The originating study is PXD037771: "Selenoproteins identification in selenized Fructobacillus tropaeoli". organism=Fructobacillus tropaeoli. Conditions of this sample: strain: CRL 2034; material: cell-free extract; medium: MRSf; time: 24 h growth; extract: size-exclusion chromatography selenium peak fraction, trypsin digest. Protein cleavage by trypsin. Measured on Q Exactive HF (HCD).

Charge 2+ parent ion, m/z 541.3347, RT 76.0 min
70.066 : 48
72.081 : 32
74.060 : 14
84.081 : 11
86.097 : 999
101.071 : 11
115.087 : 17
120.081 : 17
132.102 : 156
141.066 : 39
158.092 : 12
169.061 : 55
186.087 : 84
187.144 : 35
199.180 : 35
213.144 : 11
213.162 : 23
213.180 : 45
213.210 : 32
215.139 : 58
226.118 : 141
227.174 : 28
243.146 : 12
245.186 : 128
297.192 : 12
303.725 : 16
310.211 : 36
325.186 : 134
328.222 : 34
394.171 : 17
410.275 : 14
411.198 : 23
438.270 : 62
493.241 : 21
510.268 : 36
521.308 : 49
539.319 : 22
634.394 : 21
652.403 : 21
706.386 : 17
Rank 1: ANPQVLTLLL - 99%
PTMs: none
Molecular formula: C50H88N12O14
Species: Fructobacillus tropaeoli
Precursor neutral mass: 1080.655 Da
Fragment annotation: 132.102 -> y1+, 245.186 -> y2+, 186.087 -> b2+, 411.198 -> b4+, 510.268 -> b5+, 227.174 -> y2-H2O+, 169.061 -> b2-NH3+, 394.171 -> b4-NH3+, 493.241 -> b5-NH3+, 706.386 -> b7-H2O+, 158.092 -> a2+, 187.144 -> int LT-CO, 215.139 -> int LT, 226.118 -> int PQ, 310.211 -> int LTL-H2O, 325.186 -> int PQV, 328.222 -> int LTL, 438.270 -> int PQVL, 539.319 -> int PQVLT, 652.403 -> int PQVLTL, 70.066 -> imm P, 72.081 -> imm V, 74.060 -> imm T, 86.097 -> imm L/I, 101.071 -> imm Q